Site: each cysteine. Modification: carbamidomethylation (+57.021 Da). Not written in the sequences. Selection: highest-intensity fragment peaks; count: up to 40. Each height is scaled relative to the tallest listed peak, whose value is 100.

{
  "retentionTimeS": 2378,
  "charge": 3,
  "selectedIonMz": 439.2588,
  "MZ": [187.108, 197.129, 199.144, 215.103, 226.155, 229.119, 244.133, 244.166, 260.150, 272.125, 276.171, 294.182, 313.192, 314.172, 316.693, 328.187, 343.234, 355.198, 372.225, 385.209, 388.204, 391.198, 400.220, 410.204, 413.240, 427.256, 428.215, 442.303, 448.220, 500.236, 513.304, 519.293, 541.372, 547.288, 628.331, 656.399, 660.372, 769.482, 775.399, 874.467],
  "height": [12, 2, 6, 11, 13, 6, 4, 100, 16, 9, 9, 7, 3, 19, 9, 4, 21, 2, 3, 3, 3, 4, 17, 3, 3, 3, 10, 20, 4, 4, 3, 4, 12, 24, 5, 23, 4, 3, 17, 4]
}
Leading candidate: FKN[+0.9840]GVLDVVVPK
Assignment confidence: 99%
Mods: deamidation on N3 | Chemical formula: C62H102N14O17 | Theoretical neutral mass: 1314.7547 Da | Precursor error: -0.1 ppm | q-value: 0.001 | Residues whose order the peaks leave open: F1-K2, P11-K12
Ions assigned:
mz,ion
244.17,y2
547.29,b5
656.40,y6
343.23,y3
442.30,y4
314.17,int. DVV
400.22,int. KN[+0.9840]GV
775.40,b7
226.16,y2-H2O
187.11,int. DV-CO
541.37,y5
215.10,int. DV
272.13,int. N[+0.9840]GV
276.17,b2
229.12,int. LD
199.14,int. VV
519.29,a5
448.22,b4
660.37,b6
391.20,b3
874.47,b8
328.19,int. VLD
413.24,int. DVVV
385.21,int. N[+0.9840]GVL
427.26,int. VLDV
769.48,y7
388.20,b7²⁺
197.13,int. VP

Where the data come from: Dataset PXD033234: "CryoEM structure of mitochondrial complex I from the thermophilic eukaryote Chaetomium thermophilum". Taxon: Thermochaetoides thermophila. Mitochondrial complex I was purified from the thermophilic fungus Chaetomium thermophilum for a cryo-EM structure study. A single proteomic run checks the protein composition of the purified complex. Purified complex I reduced with TCEP, alkylated with IAA, digested on S-Trap, C18 desalted; nanoLC on 50 cm C18 column, 45 min gradient, Orbitrap Fusion Lumos data-dependent HCD. Conditions of this sample: material: purified mitochondrial complex I. Cleavage enzyme: trypsin. Precursors were fragmented using HCD; instrument: Orbitrap Fusion Lumos.